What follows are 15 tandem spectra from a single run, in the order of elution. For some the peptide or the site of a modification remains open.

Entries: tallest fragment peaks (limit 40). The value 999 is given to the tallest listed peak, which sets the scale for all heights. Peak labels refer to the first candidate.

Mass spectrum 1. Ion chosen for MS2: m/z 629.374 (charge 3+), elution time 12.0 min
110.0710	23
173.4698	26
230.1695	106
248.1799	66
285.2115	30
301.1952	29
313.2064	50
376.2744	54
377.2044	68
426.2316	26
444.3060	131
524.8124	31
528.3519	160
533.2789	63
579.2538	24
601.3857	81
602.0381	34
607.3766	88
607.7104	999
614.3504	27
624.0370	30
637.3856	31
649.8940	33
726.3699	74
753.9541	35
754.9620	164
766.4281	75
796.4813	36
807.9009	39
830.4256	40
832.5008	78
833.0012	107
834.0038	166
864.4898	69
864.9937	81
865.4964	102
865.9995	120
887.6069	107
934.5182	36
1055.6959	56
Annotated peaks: 376.2744 is y1 +K[TMT6plex] | 887.6069 is y4 +PGK[TMT6plex] | 444.3060 is y4(2+) | 1055.6959 is y6 +PA | 528.3519 is y6(2+) | 649.8940 is y8(2+) +NE | 754.9620 is y10(2+) +PI | 377.2044 is b1 +[TMT6plex]-M[Oxidation] | 830.4256 is b5 | 637.3856 is b4-CH4SO | 766.4281 is b5-CH4SO | 934.5182 is b7-CH4SO | 607.7104 is precursor-CH4SO(3+) | 230.1695 is intact tag
Rank 1: [TMT6plex]-M[Oxidation]PINEPAPGK[TMT6plex]K[TMT6plex] with an M+1 precursor (strong)
Formula: C76[13C]12H148N17[15N]3O22S
Matched intensity: 57%
Source protein: 4-hydroxyphenylpyruvate dioxygenase (CTHT_0002700, G0RZE7)
Residues: 258-268
Order not fixed by the main ion series: P2-I3, N4-E5, P6-A7, P8-K10

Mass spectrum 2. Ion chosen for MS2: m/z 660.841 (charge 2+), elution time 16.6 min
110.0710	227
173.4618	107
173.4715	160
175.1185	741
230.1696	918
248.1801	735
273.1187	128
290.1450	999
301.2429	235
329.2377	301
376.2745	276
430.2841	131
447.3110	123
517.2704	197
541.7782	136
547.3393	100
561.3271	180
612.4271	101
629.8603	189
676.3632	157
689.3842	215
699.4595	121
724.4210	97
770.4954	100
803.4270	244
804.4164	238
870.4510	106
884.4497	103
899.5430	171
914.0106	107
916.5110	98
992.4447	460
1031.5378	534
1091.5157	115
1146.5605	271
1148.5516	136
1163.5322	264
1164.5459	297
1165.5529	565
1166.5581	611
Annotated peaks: 175.1185 is y1 +R | 290.1450 is y2 +D | 992.4447 is y8 | 329.2377 is b1 +[TMT6plex]-V | 430.2841 is b2 +T | 561.3271 is b3 +M | 689.3842 is b4 +Q | 803.4270 is b5 +N | 916.5110 is b6 +L | 1031.5378 is b7 +N[Deamidated] | 1146.5605 is b8 +D | 273.1187 is y2-NH3 | 301.2429 is a1 | 230.1696 is intact tag
Rank 1: [TMT6plex]-VTMQNLN[Deamidated]DR (very strong)
Formula: C51[13C]4H94N15[15N]O19S
Matched intensity: 50%
Order not fixed by the main ion series: none

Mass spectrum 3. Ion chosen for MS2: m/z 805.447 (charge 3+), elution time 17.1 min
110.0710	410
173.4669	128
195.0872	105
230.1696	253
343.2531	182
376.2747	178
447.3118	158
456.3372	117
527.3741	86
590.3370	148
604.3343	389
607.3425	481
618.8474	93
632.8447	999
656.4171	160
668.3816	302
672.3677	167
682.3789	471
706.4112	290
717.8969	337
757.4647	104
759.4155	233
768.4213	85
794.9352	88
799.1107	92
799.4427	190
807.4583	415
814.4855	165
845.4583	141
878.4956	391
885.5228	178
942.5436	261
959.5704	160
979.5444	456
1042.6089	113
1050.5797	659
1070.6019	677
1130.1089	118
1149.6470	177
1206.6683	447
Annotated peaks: 376.2747 is y1 +K[TMT6plex] | 447.3118 is y2 +A | 607.3425 is y3 +C[Carbamidomethyl] | 706.4112 is y4 +V | 807.4583 is y5 +T | 878.4956 is y6 +A | 979.5444 is y7 +T | 1050.5797 is y8 +A | 1149.6470 is y9 +V | 1206.6683 is y10 +G | 672.3677 is y11(2+) +H | 343.2531 is b1 +[TMT6plex]-I | 456.3372 is b2 +I | 527.3741 is b3 +A | 656.4171 is b4 +E | 757.4647 is b5 +T | 814.4855 is b6 +G | 885.5228 is b7 +A | 942.5436 is b8 +G | 1070.6019 is b9 +Q | 604.3343 is b10(2+) +H | 632.8447 is b11(2+) +G | 682.3789 is b12(2+) +V | 717.8969 is b13(2+) +A | 768.4213 is b14(2+) +T | 759.4155 is b14-H2O(2+) | 794.9352 is b15-H2O(2+) | 845.4583 is b16-H2O(2+) | 1042.6089 is a9 | 799.1107 is precursor-H2O(3+) | 799.4427 is precursor-NH3(3+) | 195.0872 is internal HG | 110.0710 is immonium H | 230.1696 is intact tag
Rank 1: [TMT6plex]-IIAETGAGQHGVATATVC[Carbamidomethyl]AK[TMT6plex] with an M+1 precursor (very strong)
Formula: C98[13C]8H179N27[15N]2O32S
Matched intensity: 91%
Source protein: Tryptophan synthase (CTHT_0000630, G0RYU7)
Residues: 407-426
Order not fixed by the main ion series: none

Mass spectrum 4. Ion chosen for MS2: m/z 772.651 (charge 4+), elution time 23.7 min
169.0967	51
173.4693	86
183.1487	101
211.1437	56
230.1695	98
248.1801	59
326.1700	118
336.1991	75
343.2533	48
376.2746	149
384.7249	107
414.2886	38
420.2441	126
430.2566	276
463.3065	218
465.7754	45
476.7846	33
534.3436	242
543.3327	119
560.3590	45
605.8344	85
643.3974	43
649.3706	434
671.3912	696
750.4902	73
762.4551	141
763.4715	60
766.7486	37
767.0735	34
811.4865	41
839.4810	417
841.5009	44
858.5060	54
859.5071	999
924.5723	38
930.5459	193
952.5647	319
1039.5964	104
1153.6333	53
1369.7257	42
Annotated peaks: 376.2746 is y1 +K[TMT6plex] | 463.3065 is y2 +S | 534.3436 is y3 +A | 649.3706 is y4 +D | 762.4551 is y5 +L | 859.5071 is y6 +P | 430.2566 is y6(2+) | 930.5459 is y7 +A | 465.7754 is y7(2+) | 343.2533 is b1 +[TMT6plex]-I | 414.2886 is b2 +A | 543.3327 is b3 +E | 671.3912 is b4 +Q | 839.4810 is b6 +PA | 952.5647 is b7 +L | 1039.5964 is b8 +S | 1153.6333 is b9 +N | 841.5009 is y6-H2O | 643.3974 is a4 | 811.4865 is a6 | 924.5723 is a7 | 169.0967 is internal PA | 183.1487 is internal PL-CO | 211.1437 is internal PL | 326.1700 is internal PLD | 230.1695 is intact tag
Rank 1: [TMT6plex]-IAEQPALSNGSAN[Deamidated]GTGNGSSLAPLDASK[TMT6plex] with an M+1 precursor (weak); or [TMT6plex]-IAEQPALSNGSANGTGN[Deamidated]GSSLAPLDASK[TMT6plex] with an M+1 precursor (weak)
Source protein: Branched-chain-amino-acid aminotransferase (CTHT_0062930, G0SE93)
Residues: 20-47

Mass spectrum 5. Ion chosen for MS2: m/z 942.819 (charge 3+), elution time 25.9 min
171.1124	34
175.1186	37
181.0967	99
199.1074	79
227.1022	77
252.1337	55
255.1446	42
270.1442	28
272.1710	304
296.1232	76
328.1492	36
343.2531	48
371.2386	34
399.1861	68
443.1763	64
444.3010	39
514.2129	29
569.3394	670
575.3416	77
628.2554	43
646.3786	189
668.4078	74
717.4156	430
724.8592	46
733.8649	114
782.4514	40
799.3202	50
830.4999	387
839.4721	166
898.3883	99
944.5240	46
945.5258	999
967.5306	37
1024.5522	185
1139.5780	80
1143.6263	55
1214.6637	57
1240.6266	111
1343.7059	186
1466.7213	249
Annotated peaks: 175.1186 is y1 +R | 272.1710 is y2 +P | 371.2386 is y3 +V | 569.3394 is y5 +PT | 668.4078 is y6 +V | 782.4514 is y7 +N | 839.4721 is y8 +G | 967.5306 is y9 +Q | 1024.5522 is y10 +G | 1139.5780 is y11 +D | 1240.6266 is y12 +T | 343.2531 is b1 +[TMT6plex]-I | 444.3010 is b2 +T | 575.3416 is b3 +M | 646.3786 is b4 +A | 717.4156 is b5 +A | 830.4999 is b6 +I | 945.5258 is b7 +D | 1143.6263 is b9 +PT | 1214.6637 is b10 +A | 1343.7059 is b11 +E | 255.1446 is y2-NH3 | 171.1124 is internal PT-CO | 181.0967 is internal PT-H2O | 199.1074 is internal PT | 252.1337 is internal PTA-H2O | 270.1442 is internal PTA | 399.1861 is internal PTAE | 443.1763 is internal AEP[Oxidation]E
Rank 1: [TMT6plex]-ITMAAIDPTAEP[Oxidation]ETDGQGNVPTVPR with an M+1 precursor (strong)
Formula: C117[13C]4H198N31[15N]O43S
Matched intensity: 84%
Source protein: FK506-binding protein 4 (FPR4, G0SC91)
Residues: 33-57
Order not fixed by the main ion series: P8-T9, P12-E13, P21-T22

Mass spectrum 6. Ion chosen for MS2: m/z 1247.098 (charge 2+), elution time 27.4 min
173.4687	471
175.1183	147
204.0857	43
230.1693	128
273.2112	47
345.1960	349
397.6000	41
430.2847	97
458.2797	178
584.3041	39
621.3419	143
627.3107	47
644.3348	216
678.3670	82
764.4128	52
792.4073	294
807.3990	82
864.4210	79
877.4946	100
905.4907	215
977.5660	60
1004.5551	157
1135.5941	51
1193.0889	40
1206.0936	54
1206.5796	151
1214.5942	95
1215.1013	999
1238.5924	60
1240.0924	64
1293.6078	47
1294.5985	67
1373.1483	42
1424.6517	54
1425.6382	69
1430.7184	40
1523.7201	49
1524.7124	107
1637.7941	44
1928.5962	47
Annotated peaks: 175.1183 is y1 +R | 644.3348 is y6 | 807.3990 is y7 +Y | 345.1960 is b1 +[TMT6plex]-D | 458.2797 is b2 +L | 621.3419 is b3 +Y | 678.3670 is b4 +G | 792.4073 is b5 +N | 905.4907 is b6 +I | 1004.5551 is b7 +V | 1135.5941 is b8 +M | 627.3107 is y6-NH3 | 1293.6078 is y13-CH4SO | 1424.6517 is y14-CH4SO | 1523.7201 is y15-CH4SO | 430.2847 is a2 | 764.4128 is a5 | 877.4946 is a6 | 1214.5942 is precursor-CH4SO(2+) | 230.1693 is intact tag | 1215.1013 is precursor-CH4SO(2+)+i | 1524.7124 is y15-CH4SO+i
Rank 1: [TMT6plex]-DLYGNIVMSGGTTM[Oxidation]YPGLSDR with an M+1 precursor (strong); or [TMT6plex]-DLYGNIVM[Oxidation]SGGTTMYPGLSDR with an M+1 precursor (very weak)
Too few site-determining ions to place the modification firmly.
Formula: C104[13C]4H171N26[15N]O36S2
Matched intensity: 72%
Source protein: Actin (CTHT_0062070, G0SE15)
Residues: 292-312
Order not fixed by the main ion series: S9-M14, P16-D20

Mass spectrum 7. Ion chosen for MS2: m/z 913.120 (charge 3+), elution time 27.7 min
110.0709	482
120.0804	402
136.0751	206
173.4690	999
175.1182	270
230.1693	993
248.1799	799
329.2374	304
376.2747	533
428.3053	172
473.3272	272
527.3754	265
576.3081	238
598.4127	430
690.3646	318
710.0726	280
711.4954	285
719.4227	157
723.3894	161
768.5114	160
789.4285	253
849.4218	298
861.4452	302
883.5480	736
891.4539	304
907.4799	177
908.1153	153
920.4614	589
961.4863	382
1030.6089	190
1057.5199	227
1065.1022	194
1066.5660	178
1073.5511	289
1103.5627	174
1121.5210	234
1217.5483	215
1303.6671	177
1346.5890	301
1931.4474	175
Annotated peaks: 175.1182 is y1 +R | 576.3081 is y6 | 849.4218 is y8 +C[Carbamidomethyl]I | 920.4614 is y9 +A | 1057.5199 is y10 +H | 1217.5483 is y11 +C[Carbamidomethyl] | 1346.5890 is y12 +E | 329.2374 is b1 +[TMT6plex]-V | 428.3053 is b2 +V | 527.3754 is b3 +V | 598.4127 is b4 +A | 711.4954 is b5 +I | 768.5114 is b6 +G | 883.5480 is b7 +D | 1030.6089 is b8 +F | 891.4539 is precursor-CH4SO(3+) | 110.0709 is immonium H | 120.0804 is immonium F | 230.1693 is intact tag
Rank 1: [TMT6plex]-VVVAIGDFM[Oxidation]NVEC[Carbamidomethyl]HAC[Carbamidomethyl]IGGTSVR with an M+1 precursor (very strong)
Formula: C113[13C]4H191N32[15N]O36S3
Matched intensity: 52%
Source protein: ATP-dependent RNA helicase eIF4A (CTHT_0067210, G0SGQ7)
Residues: 111-133
Order not fixed by the main ion series: M9-V11, C16-I17, G18-V22

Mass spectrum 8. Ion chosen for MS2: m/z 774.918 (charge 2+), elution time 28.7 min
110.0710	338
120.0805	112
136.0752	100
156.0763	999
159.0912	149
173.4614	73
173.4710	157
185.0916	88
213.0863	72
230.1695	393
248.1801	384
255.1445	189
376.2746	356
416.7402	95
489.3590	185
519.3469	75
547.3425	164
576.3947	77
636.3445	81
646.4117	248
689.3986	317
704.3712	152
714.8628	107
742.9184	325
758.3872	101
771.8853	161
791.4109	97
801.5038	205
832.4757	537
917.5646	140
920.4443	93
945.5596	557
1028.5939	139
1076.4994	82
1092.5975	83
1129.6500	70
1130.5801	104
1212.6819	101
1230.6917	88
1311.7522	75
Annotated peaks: 156.0763 is y1 +H | 255.1445 is y2 +V | 547.3425 is b3 +[TMT6plex]-FGI | 646.4117 is b4 +V | 832.4757 is b6 +EG | 945.5596 is b7 +L | 1092.5975 is b8 +M[Oxidation] | 1028.5939 is b8-CH4SO | 1129.6500 is b9-CH4SO | 1230.6917 is b10-CH4SO | 519.3469 is a3 | 917.5646 is a7 | 742.9184 is precursor-CH4SO(2+) | 110.0710 is immonium H | 120.0805 is immonium F | 230.1695 is intact tag
Rank 1: [TMT6plex]-FGIVEGLM[Oxidation]TTVH (very strong)
Formula: C67[13C]4H114N15[15N]O20S
Matched intensity: 57%
Source protein: Glyceraldehyde-3-phosphate dehydrogenase (CTHT_0004880, G0RXZ8)
Residues: 167-178
Order not fixed by the main ion series: F1-I3, E5-G6

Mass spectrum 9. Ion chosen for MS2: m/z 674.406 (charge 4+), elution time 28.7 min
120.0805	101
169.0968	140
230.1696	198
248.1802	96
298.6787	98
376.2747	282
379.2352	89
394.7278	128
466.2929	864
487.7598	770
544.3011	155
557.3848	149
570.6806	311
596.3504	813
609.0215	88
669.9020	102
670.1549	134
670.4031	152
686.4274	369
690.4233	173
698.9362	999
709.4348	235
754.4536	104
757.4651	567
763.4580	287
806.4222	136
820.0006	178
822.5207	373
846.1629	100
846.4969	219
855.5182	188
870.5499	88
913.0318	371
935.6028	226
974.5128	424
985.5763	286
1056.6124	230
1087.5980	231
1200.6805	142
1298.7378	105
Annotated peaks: 376.2747 is y1 +K[TMT6plex] | 698.9362 is y8(2+) | 466.2929 is y8(3+) | 763.4580 is y9(2+) +E | 820.0006 is y10(2+) +I | 855.5182 is y11(2+) +A | 570.6806 is y11(3+) | 913.0318 is y12(2+) +D | 609.0215 is y12(3+) | 670.4031 is y14(3+) +AI | 557.3848 is b3 +[TMT6plex]-TLL | 686.4274 is b4 +E | 757.4651 is b5 +A | 870.5499 is b6 +I | 985.5763 is b7 +D | 1056.6124 is b8 +A | 1298.7378 is b10 +IE | 690.4233 is y8-NH3(2+) | 754.4536 is y9-H2O(2+) | 669.9020 is precursor-H2O(4+) | 670.1549 is precursor-NH3(4+) | 230.1696 is intact tag
Rank 1: [TMT6plex]-TLLEAIDAIEPPK[TMT6plex]RPTDK[TMT6plex] (very strong)
Formula: C113[13C]12H211N26[15N]3O35
Matched intensity: 58%
Source protein: Elongation factor 1-alpha (CTHT_0012210, G0S136)
Residues: 226-243
Order not fixed by the main ion series: T1-L3, P11-D17

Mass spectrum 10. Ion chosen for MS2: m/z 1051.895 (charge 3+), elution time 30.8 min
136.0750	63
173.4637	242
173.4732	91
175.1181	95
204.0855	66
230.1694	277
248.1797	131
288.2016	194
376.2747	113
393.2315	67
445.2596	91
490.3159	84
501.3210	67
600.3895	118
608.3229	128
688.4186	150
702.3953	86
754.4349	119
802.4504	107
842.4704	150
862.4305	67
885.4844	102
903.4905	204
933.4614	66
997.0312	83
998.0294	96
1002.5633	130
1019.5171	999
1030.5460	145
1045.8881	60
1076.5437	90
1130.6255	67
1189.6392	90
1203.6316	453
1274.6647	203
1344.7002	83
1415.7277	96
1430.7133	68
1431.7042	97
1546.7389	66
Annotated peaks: 376.2747 is y1 +K[TMT6plex] | 490.3159 is y2 +N | 702.3953 is y4 +PD | 862.4305 is y5 +C[Carbamidomethyl] | 933.4614 is y6 +A | 1274.6647 is y9 +DLL | 393.2315 is b1 +[TMT6plex]-Y | 754.4349 is b9(2+) | 997.0312 is b13(2+) | 1019.5171 is b7-H2O | 136.0750 is immonium Y | 230.1694 is intact tag
Rank 1: [TMT6plex]-YLVSQGC[Carbamidomethyl]IK[TMT6plex]PLC[Carbamidomethyl]DLLAC[Carbamidomethyl]PDNK[TMT6plex] with an M+2 precursor (strong)
Formula: C130[13C]12H234N31[15N]3O39S3
Matched intensity: 39%
Source protein: Importin subunit alpha (CTHT_0052900, G0SDT2)
Residues: 417-437
Order not fixed by the main ion series: L2-K9, P10-C12, P18-D19

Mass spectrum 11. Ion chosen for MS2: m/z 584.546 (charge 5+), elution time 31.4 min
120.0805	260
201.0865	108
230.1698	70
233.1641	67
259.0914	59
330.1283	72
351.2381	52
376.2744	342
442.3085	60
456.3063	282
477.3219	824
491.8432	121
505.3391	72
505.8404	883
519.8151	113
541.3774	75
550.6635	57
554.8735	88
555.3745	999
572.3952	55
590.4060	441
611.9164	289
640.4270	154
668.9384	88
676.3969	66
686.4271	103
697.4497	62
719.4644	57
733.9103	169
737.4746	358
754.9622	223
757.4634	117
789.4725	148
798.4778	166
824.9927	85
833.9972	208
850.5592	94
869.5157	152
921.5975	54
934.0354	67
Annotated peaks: 376.2744 is y1 +K[TMT6plex] | 477.3219 is y2 +T | 590.4060 is y3 +L | 737.4746 is y4 +F | 850.5592 is y5 +L | 921.5975 is y6 +A | 351.2381 is b2(2+) +[TMT6plex]-NK[TMT6plex] | 456.3063 is b4(2+) +PL | 505.8404 is b5(2+) +V | 555.3745 is b6(2+) +V | 611.9164 is b7(2+) +I | 640.4270 is b8(2+) +G | 668.9384 is b9(2+) +G | 697.4497 is b10(2+) +G | 754.9622 is b11(2+) +D | 798.4778 is b12(2+) +S | 833.9972 is b13(2+) +A | 869.5157 is b14(2+) +A | 934.0354 is b15(2+) +E | 572.3952 is y3-H2O | 719.4644 is y4-H2O | 789.4725 is b12-H2O(2+) | 824.9927 is b13-H2O(2+) | 201.0865 is internal AE | 259.0914 is internal EE | 330.1283 is internal AEE | 120.0805 is immonium F | 230.1698 is intact tag
Rank 1: [TMT6plex]-NK[TMT6plex]PLVVIGGGDSAAEEALFLTK[TMT6plex] with an M+2 precursor (very strong)
Formula: C124[13C]12H225N28[15N]3O38
Matched intensity: 86%
Source protein: thioredoxin-disulfide reductase (NADPH) (CTHT_0059240, G0SD78)
Residues: 515-536
Order not fixed by the main ion series: N1-K2, P3-L4

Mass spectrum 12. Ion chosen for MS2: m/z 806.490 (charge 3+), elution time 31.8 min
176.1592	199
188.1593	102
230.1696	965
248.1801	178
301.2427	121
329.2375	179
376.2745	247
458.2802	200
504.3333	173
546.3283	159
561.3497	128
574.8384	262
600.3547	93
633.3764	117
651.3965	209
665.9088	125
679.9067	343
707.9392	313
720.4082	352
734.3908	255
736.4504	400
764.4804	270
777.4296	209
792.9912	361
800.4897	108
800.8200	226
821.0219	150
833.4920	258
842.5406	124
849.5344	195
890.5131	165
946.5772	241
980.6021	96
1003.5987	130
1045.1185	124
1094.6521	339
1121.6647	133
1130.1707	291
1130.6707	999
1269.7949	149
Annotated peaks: 376.2745 is y1 +K[TMT6plex] | 504.3333 is y2 +Q | 633.3764 is y3 +E | 720.4082 is y4 +S | 833.4920 is y5 +L | 946.5772 is y6 +L | 1269.7949 is y9 +PLI | 980.6021 is y12(2+) +FE[Carbamidomethyl]K[TMT6plex] | 1045.1185 is y13(2+) +E | 329.2375 is b1 +[TMT6plex]-V | 458.2802 is b2 +E | 574.8384 is b5(2+) +FE[Carbamidomethyl]K[TMT6plex] | 679.9067 is b7(2+) +PL | 736.4504 is b8(2+) +I | 792.9912 is b9(2+) +L | 849.5344 is b10(2+) +L | 301.2427 is a1 | 800.4897 is precursor-H2O(3+) | 800.8200 is precursor-NH3(3+) | 230.1696 is intact tag
Rank 1: [TMT6plex]-VEFE[Carbamidomethyl]K[TMT6plex]PLILLSEQK[TMT6plex] (weak)

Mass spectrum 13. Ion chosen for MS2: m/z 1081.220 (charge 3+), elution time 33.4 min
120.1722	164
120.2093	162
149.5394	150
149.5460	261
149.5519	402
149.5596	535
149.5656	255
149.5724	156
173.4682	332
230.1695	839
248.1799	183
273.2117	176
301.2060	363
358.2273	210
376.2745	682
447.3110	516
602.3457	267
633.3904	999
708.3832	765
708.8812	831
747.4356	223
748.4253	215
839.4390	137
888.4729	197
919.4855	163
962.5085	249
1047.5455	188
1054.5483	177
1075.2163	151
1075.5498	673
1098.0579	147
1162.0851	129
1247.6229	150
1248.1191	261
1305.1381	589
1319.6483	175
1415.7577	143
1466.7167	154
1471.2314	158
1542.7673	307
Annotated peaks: 376.2745 is y1 +K[TMT6plex] | 447.3110 is y2 +A | 633.3904 is y3 +W | 919.4855 is y6 +GNN[Deamidated] | 1047.5455 is y8 +GA | 1319.6483 is y11 +GQS | 1466.7167 is y12 +F | 1471.2314 is y25(2+) | 301.2060 is b1 +[TMT6plex]-A | 358.2273 is b2 +G | 602.3457 is b4 +PF | 1415.7577 is b11 | 708.3832 is b11(2+) | 888.4729 is b14(2+) +NFV | 1054.5483 is b17(2+) +FGQ | 1098.0579 is b18(2+) +S | 1162.0851 is b20(2+) +GA | 1247.6229 is b22(2+) +GN | 1305.1381 is b23(2+) +N[Deamidated] | 273.2117 is a1 | 1075.2163 is precursor-H2O(3+) | 1075.5498 is precursor-NH3(3+) | 230.1695 is intact tag | 708.8812 is b11(2+)+i | 1248.1191 is b22(2+)+i
Rank 1: [TMT6plex]-AGPFGQLFRPDNFVFGQSGAGNN[Deamidated]WAK[TMT6plex] (moderate); or [TMT6plex]-AGPFGQLFRPDNFVFGQSGAGN[Deamidated]NWAK[TMT6plex] (very weak)
Too few site-determining ions to place the modification firmly.
Source protein: Tubulin beta chain (CTHT_0041050, G0SA54)
Residues: 78-103

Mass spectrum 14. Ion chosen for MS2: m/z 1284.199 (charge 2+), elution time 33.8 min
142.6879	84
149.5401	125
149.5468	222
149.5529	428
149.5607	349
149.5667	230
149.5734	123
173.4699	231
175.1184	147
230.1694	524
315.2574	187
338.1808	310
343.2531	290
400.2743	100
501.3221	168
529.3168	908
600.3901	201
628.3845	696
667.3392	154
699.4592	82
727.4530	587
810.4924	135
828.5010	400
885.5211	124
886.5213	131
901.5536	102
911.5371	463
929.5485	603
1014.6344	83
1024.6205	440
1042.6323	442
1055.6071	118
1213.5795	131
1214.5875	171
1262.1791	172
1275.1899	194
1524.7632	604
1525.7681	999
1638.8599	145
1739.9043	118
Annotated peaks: 175.1184 is y1 +R | 338.1808 is y2 +Y | 667.3392 is y5 +TVE | 1213.5795 is y10 | 1524.7632 is y13 +PTI | 343.2531 is b1 +[TMT6plex]-L | 400.2743 is b2 +G | 529.3168 is b3 +E | 628.3845 is b4 +V | 727.4530 is b5 +V | 828.5010 is b6 +T | 929.5485 is b7 +T | 1042.6323 is b8 +I | 810.4924 is b6-H2O | 911.5371 is b7-H2O | 1024.6205 is b8-H2O | 315.2574 is a1 | 501.3221 is a3 | 600.3901 is a4 | 699.4592 is a5 | 901.5536 is a7 | 1014.6344 is a8 | 1275.1899 is precursor-NH3(2+) | 230.1694 is intact tag | 1214.5875 is y10+i | 1525.7681 is y13+i
Rank 1: [TMT6plex]-LGEVVTTIPTIGFNVETVEYR with an M+1 precursor (very strong)
Formula: C114[13C]4H189N26[15N]O36
Matched intensity: 78%
Source protein: ADP-ribosylation factor (CTHT_0058060, G0SCQ5)
Residues: 42-62
Order not fixed by the main ion series: P9-I11, G12-E16, T17-E19

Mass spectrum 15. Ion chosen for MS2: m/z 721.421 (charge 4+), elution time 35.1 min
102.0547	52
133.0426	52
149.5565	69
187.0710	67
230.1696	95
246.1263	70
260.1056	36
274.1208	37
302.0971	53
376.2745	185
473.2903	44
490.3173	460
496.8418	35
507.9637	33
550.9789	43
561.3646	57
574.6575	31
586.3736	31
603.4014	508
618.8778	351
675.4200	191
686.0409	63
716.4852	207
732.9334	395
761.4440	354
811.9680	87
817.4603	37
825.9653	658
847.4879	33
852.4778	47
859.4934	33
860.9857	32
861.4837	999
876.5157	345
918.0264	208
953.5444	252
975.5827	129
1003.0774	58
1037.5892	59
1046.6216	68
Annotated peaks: 376.2745 is y1 +K[TMT6plex] | 490.3173 is y2 +N | 603.4014 is y3 +L | 716.4852 is y4 +I | 876.5157 is y5 +C[Carbamidomethyl] | 975.5827 is y6 +V | 1046.6216 is y7 +A | 496.8418 is b7(2+) | 561.3646 is b8(2+) +E | 618.8778 is b9(2+) +D | 675.4200 is b10(2+) +I | 732.9334 is b11(2+) +D | 761.4440 is b12(2+) +G | 825.9653 is b13(2+) +E | 861.4837 is b14(2+) +A | 918.0264 is b15(2+) +L | 953.5444 is b16(2+) +A | 1003.0774 is b17(2+) +V | 473.2903 is y2-NH3 | 586.3736 is y3-NH3 | 859.4934 is y5-NH3 | 852.4778 is b14-H2O(2+) | 187.0710 is internal GE | 246.1263 is internal C[Carbamidomethyl]I-CO | 260.1056 is internal VC[Carbamidomethyl] | 274.1208 is internal C[Carbamidomethyl]I | 302.0971 is internal DGE | 102.0547 is immonium E | 133.0426 is immonium C(cam) | 230.1696 is intact tag
Rank 1: [TMT6plex]-RPLVIIAEDIDGEALAVC[Carbamidomethyl]ILNK[TMT6plex] with an M+2 precursor (very strong)
Formula: C123[13C]8H224N30[15N]2O37S
Matched intensity: 93%
Source protein: Mitochondrial heat shock protein 60-like protein (CTHT_0006080, G0RYB3)
Residues: 271-292
Order not fixed by the main ion series: R1-A7

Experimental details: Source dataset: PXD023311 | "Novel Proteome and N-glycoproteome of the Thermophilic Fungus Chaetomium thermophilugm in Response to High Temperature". The sample originates from Thermochaetoides thermophila. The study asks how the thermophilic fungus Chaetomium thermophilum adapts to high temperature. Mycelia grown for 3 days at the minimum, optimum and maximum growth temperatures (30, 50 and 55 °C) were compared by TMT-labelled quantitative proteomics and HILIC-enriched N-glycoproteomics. The protease used was trypsin. The instrument was Q Exactive Plus, and the fragmentation method was HCD.